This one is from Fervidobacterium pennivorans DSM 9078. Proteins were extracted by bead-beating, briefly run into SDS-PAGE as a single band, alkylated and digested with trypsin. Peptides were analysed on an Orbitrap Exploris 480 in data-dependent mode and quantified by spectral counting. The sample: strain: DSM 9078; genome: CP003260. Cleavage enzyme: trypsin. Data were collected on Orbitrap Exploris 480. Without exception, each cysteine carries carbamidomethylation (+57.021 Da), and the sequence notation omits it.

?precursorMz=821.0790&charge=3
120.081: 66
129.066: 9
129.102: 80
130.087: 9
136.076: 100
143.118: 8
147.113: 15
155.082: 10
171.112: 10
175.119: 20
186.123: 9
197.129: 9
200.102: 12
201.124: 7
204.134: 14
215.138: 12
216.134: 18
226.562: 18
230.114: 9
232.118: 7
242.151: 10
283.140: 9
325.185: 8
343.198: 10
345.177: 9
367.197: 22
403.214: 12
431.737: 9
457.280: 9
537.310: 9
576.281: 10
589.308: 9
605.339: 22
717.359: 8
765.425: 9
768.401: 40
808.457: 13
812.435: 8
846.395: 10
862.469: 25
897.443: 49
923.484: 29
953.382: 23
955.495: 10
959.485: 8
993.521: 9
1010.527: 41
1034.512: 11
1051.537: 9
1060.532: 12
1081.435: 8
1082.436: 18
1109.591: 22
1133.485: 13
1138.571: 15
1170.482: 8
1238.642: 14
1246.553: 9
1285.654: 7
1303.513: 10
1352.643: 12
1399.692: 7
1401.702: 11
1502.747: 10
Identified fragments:
| m/z | ion |
|---|---|
| 136.076 | imm. Y |
| 175.119 | y1 |
| 216.134 | b2 |
| 345.177 | b3 |
| 589.308 | b5 |
| 605.339 | y5 |
| 717.359 | b6 |
| 768.401 | y6 |
| 846.395 | b7 |
| 897.443 | y7 |
| 959.485 | b8 |
| 993.521 | y16 2+ |
| 1010.527 | y8 |
| 1060.532 | b9 |
| 1109.591 | y9 |
| 1238.642 | y10 |
| 1352.643 | b11 |
| 1401.702 | y11 |
| 1502.747 | y12 |
Possible identities:
- SKEMLQELTYEVLEYSTNKR (very high, 99%)
Theoretical neutral mass: 2460.2206 Da
Error: -2.2 ppm
Cleavages seen: 15 of 19
Protein: SMODS-associated and fused to various effectors domain-containing protein (Ferpe_1557, H9UDN1)
Taxon: Fervidobacterium pennivorans
Residues the ladder does not order: S1-K2, S16-K19